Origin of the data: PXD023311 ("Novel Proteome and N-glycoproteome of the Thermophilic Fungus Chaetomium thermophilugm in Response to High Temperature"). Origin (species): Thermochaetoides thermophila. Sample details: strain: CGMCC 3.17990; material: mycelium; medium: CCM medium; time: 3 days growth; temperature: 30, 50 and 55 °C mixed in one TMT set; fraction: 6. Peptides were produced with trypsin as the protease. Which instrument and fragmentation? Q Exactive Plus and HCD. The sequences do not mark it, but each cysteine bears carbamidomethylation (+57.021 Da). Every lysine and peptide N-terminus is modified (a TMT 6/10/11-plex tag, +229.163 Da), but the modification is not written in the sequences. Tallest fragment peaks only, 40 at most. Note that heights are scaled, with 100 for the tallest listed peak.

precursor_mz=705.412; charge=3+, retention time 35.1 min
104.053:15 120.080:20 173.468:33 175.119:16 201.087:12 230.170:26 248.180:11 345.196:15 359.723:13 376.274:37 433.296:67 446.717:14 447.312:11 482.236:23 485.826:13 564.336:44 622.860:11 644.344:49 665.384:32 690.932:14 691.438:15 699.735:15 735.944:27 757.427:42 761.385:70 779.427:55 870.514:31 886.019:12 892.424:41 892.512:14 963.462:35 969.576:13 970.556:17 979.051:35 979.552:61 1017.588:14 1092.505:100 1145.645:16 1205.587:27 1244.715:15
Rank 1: DIADLIVQAVEKGER, 0.99
PTMs: only the fixed ones
Theoretical neutral mass: 2113.2149 Da
Intensity explained: 28%
Bond coverage: 8 of 14
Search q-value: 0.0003
Source protein: G domain-containing protein (CTHT_0071850, G0SFR6)
Protein positions: 449-463
Organism: Chaetomium thermophilum
Precursor neutral mass: 2113.214 Da
Fragment matches: 175.119 y1, 230.170 intact tag, 345.196 b1, 359.723 y4++, 622.860 y9++, 644.344 b4, 699.735 prec-NH3+++, 735.944 y11++, 757.427 b5, 870.514 b6, 969.576 b7, 970.556 b14++, 1017.588 y7, 1145.645 y8, 1244.715 y9